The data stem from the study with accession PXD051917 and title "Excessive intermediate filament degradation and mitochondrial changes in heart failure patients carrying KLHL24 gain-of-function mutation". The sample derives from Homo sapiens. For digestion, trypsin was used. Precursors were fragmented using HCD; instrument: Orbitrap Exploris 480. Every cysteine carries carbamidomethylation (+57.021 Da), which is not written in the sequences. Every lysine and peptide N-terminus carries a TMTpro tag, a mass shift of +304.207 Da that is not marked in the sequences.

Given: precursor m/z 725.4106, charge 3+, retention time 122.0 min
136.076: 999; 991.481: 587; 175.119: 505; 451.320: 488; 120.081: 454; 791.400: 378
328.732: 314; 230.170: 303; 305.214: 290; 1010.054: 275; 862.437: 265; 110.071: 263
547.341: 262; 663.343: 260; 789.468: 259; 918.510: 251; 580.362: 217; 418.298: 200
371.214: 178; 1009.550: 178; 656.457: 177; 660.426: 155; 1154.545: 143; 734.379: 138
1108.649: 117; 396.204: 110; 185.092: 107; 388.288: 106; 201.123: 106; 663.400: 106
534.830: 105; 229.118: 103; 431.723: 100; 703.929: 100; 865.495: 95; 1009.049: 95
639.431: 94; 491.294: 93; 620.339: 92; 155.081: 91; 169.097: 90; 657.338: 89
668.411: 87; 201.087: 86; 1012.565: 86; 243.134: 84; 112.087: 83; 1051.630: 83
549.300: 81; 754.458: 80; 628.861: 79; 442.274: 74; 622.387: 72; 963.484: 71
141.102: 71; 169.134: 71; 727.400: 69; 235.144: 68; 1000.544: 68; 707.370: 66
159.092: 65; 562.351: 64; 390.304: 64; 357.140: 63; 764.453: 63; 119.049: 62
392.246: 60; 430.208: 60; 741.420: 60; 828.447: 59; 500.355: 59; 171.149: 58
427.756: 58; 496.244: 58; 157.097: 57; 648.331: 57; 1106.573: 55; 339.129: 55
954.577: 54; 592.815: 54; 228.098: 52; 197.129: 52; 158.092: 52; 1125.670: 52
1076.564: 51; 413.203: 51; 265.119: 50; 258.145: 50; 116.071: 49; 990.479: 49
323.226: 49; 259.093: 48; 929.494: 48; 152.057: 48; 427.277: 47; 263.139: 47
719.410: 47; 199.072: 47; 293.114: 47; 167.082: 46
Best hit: IELEEMGPSLDLVLRR - 0.99
Modifications: only the fixed ones
Molecular formula: C89[13C]7H165N23[15N]2O29S
Calculated mass: 2173.2101 Da
Precursor error: -0.1 ppm
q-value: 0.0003
Protein: Ribosome production factor 2 homolog (RPF2, Q9H7B2)
Observed mass: 2173.210 Da
Order taken from the database: P8-D11, L12-R15
Fragment matches: imm. R-NH3 (112.087) | y(1)-NH3 (158.092) | y(1) (175.119) | cleaved tag (305.214) | y(5)++ (328.732) | a(1) (390.304) | PSLD internal (413.203) | b(1) (418.298) | y(3)-NH3 (427.277) | y(9)++ (534.830) | b(2) (547.341) | y(11)++ (628.861) | y(5)-NH3 (639.431) | y(5) (656.457) | b(3) (660.426) | parent-H2O+++ (719.410) | y(6)-NH3 (754.458) | b(4) (789.468) | b(5) (918.510) | y(8)-NH3 (954.577) | y(9)-NH3 (1051.630) | b(7) (1106.573) | y(10)-NH3 (1108.649) | y(10) (1125.670)